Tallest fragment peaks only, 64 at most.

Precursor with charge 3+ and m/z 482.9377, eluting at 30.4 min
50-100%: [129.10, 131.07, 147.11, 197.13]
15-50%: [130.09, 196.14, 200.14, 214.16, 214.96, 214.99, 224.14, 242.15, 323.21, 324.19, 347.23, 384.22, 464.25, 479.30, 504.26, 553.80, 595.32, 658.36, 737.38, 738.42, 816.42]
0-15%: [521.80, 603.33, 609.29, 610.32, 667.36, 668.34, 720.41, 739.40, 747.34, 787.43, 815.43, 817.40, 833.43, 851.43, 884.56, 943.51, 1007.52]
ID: QIVVGVNKM[+15.9949]DTVK [very strong, 99%]
PTMs: oxidation on M9; Theoretical neutral mass: 1445.7912 Da; Organism: Plasmodium falciparum; Residues the ladder does not order: Q1-I2, G5-V6, M9-D10, T11-V12
Ions assigned:
- 129.10: y1-H2O
- 130.09: y1-NH3
- 147.11: y1
- 214.16: a2
- 224.14: b2-H2O
- 242.15: b2
- 323.21: b3-H2O
- 324.19: b3-NH3
- 347.23: y3
- 479.30: b5-H2O
- 504.26: y9²⁺
- 521.80: y10-CH4SO²⁺
- 553.80: y10²⁺
- 603.33: y11²⁺
- 609.29: y5
- 737.38: y6
- 787.43: y7-CH4SO
- 833.43: y7-H2O
- 851.43: y7
- 1007.52: y9

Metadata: The biological material was derived from Plasmodium falciparum 3D7. Recorded for this sample: strain: 3D7. Cleaved with trypsin. Spectra from Q Exactive HF-X, fragmentation method HCD.